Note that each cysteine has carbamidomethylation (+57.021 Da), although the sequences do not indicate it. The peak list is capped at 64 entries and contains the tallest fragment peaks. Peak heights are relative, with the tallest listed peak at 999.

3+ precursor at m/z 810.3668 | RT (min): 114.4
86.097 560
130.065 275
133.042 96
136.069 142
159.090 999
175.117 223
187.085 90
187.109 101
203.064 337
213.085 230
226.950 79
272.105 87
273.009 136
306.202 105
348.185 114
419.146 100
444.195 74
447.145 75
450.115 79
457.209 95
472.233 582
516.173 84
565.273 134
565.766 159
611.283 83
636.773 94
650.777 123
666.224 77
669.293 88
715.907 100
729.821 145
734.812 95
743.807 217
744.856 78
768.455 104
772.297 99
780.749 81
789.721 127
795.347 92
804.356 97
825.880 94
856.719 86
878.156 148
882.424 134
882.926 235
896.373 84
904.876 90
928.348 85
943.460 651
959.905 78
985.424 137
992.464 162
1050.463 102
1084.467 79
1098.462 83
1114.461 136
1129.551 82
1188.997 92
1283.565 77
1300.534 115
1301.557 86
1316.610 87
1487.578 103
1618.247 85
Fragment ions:
  175.117 y1 +R
  943.460 y8
  472.233 y8++
  1129.551 y9 +W
  565.273 y9++
  825.880 y13++
  882.424 y14++ +I
  992.464 y16++ +GY
  203.064 b2 +SD
  666.224 b6
  1114.461 b10
  1300.534 b11 +W
  804.356 prec-H2O+++
  213.085 internal PD
  86.097 L/I immonium
  159.090 W immonium
  882.926 y14++ isotope
Match: SDQDGYIAIEWWPDDWAAIR, carrying a sodium ion in place of a proton (+21.982 Da) at an undetermined site
How sure: 0.40
Measured neutral mass: 2428.079 Da

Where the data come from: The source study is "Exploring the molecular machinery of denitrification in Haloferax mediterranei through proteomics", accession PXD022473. The sample material stems from Haloferax mediterranei ATCC 33500. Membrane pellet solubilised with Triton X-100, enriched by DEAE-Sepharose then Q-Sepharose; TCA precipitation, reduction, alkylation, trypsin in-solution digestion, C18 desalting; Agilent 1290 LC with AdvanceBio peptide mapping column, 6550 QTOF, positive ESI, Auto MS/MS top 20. Sample details: strain: R-4 (ATCC 33500); material: membrane fraction (detergent micelles); genotype: wild type; treatment: anaerobic with 50 mM nitrate (denitrifying); time: 6 days anaerobic incubation; medium: 20% salt water with 0.5% yeast extract; extract: Triton X-100 solubilised membrane proteins; method: reversed-phase peptide LC, positive ESI QTOF, Auto MS/MS. Protease for the digest: trypsin. The experiment used CID for fragmentation.